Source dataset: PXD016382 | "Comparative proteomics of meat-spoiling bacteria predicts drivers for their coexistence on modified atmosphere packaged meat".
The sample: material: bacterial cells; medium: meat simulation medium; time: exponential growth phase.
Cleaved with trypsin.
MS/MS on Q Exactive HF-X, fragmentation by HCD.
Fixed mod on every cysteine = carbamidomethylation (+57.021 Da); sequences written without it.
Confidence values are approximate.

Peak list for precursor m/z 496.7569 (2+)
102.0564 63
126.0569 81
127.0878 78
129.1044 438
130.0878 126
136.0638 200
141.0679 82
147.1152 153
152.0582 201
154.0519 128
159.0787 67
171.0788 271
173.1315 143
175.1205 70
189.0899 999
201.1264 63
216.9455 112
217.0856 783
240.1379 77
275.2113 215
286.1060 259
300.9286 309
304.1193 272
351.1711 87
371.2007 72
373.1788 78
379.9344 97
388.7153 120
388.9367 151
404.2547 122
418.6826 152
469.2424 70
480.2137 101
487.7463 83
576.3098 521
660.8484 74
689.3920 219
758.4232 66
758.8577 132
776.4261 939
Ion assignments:
* 102.0564 = Imm-E
* 129.1044 = y(1)-H2O
* 130.0878 = y(1)-NH3
* 147.1152 = y(1)
* 173.1315 = internal-SL-CO
* 189.0899 = a(2)
* 201.1264 = internal-SL
* 217.0856 = b(2)
* 275.2113 = y(2)
* 286.1060 = b(3)-H2O
* 304.1193 = b(3)
* 373.1788 = internal-DEK
* 388.7153 = y(7)++
* 404.2547 = y(3)
* 487.7463 = precursor-H2O++
* 576.3098 = y(5)
* 689.3920 = y(6)
* 758.4232 = y(7)-H2O
* 776.4261 = y(7)
Candidates:
#1 SESLGDEKK: almost certain
PTMs: none
Theoretical neutral mass: 991.4822 Da
Precursor error: +17.2 ppm
Matched intensity: 68%
Cleavages seen: 6 of 8
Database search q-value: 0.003
Observed mass: 991.499 Da
Termini: one end was not made by the enzyme
Residues the ladder does not order: S1-E2, G5-D6